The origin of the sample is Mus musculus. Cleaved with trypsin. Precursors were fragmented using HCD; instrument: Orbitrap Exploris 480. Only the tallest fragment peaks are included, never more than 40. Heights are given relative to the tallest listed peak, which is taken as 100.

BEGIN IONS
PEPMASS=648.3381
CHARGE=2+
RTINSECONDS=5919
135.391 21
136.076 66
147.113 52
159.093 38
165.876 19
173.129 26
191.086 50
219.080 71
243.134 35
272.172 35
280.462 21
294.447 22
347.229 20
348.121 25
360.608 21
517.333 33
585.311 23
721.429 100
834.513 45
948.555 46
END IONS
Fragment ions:
- 147.113: y1 +K
- 347.229: y3 +SL
- 517.333: y5 +LG
- 721.429: y7 +GF
- 834.513: y8 +L
- 948.555: y9 +N
- 219.080: b2 +M(ox)A
- 348.121: b3 +E
- 191.086: a2
Interpretation: M(ox)AENLGFLGSLK, very high, 99%
PTMs: oxidation on M1 | Formula: C57H94N14O18S | Mass error: +1.9 ppm | Share of listed intensity explained: 57% | Bond coverage: 7 of 11 | From protein: Succinate--CoA ligase [GDP-forming] subunit beta, mitochondrial (Suclg2, Q9Z2I8) | Protein positions: 208-219 | Organism: Mus musculus